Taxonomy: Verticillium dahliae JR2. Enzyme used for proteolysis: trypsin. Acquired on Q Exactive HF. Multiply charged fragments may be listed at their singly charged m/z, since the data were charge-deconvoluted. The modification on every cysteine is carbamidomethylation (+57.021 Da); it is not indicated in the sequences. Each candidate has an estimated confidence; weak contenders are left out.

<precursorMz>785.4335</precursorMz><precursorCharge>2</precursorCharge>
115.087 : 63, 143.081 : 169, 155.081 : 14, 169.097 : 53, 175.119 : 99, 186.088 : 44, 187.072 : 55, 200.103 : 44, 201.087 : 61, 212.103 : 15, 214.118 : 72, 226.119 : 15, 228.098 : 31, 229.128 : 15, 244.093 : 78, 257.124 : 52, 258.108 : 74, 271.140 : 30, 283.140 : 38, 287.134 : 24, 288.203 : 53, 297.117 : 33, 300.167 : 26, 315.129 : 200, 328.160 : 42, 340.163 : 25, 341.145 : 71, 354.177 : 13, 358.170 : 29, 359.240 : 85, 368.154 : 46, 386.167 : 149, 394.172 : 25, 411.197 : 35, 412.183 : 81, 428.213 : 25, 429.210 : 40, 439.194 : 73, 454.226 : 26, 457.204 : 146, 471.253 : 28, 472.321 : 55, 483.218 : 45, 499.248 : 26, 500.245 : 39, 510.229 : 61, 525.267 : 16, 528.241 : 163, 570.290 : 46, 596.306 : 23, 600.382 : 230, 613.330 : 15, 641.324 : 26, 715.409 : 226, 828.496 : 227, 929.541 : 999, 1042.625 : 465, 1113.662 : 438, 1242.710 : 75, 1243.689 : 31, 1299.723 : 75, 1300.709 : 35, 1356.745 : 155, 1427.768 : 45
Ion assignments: y1 = 175.119 | y2 = 288.203 | y3 = 359.240 | y4 = 472.321 | y5 = 600.382 | y6 = 715.409 | y7 = 828.496 | y8 = 929.541 | y9 = 1042.625 | y10 = 1113.662 | y11 = 1242.710 | y12 = 1299.723 | y13 = 1356.745 | b2 = 143.081 | b3 = 214.118 | b4 = 271.140 | b5 = 328.160 | b6 = 457.204 | b7 = 528.241 | b8 = 641.324 | b6-H2O = 439.194 | b7-H2O = 510.229 | a2 = 115.087 | a5 = 300.167 | a6 = 429.210 | a7 = 500.245 | a8 = 613.330 | int(AGG) = 186.088 | int(GE) = 187.072 | int(AAG) = 200.103 | int(EA) = 201.087 | int(DQ) = 244.093 | int(AAGG) = 257.124 | int(GEA) = 258.108 | int(AGGE) = 315.129 | int(DQLA) = 428.213
Interpretation: AAAGGEAITLDQLALR (confidence 0.99)
Modified residues: none | Elemental formula: C67H116N20O23 | Monoisotopic mass: 1568.8522 Da | Precursor error: +0.1 ppm | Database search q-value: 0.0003 | Protein match: Large ribosomal subunit protein uL15/eL18 domain-containing protein (BJF96_g996, A0A2J8CGE8) | Residues: 112-127 | Taxon: Verticillium dahliae | Termini: one end was not made by the enzyme | Stretches of unproven order: none